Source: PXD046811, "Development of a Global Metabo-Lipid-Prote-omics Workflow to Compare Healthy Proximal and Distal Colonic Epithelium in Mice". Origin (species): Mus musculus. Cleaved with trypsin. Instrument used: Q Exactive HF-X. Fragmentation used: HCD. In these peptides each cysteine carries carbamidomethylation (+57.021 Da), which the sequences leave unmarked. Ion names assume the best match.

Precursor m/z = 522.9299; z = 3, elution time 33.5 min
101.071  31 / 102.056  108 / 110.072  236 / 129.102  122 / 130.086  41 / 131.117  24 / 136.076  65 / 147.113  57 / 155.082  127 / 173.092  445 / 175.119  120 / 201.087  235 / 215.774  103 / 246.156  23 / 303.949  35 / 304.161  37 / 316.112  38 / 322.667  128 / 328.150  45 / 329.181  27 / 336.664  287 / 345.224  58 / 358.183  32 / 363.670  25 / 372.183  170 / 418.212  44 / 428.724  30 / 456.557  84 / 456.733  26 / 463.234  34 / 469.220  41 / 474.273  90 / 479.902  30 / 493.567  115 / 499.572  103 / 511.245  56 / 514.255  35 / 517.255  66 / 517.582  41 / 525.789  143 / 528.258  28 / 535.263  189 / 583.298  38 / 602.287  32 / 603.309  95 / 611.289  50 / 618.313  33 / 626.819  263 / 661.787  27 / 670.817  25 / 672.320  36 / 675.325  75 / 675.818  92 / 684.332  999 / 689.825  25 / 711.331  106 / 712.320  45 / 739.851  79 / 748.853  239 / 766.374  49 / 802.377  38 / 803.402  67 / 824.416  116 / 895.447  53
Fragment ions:
147.113	y1 +K
711.331	y6
824.416	y7 +L
895.447	y8 +A
535.263	b4
672.320	b5 +H
336.664	b5^2
372.183	b6^2 +A
428.724	b7^2 +L
611.289	b10^2 +SYD
675.325	b11^2 +Q
129.102	y1-18
130.086	y1-17
329.181	y3-17
328.150	b5-17^2
363.670	b6-17^2
463.234	b8-18^2
602.287	b10-18^2
517.255	parent-17^3
101.071	Imm-Q
110.072	Imm-H
136.076	Imm-Y
Proposed peptide: RYTNHALSYDQAK
Posterior probability: 99%
Matched intensity: 30% | Taxon: Mus musculus | Observed mass: 1565.768 Da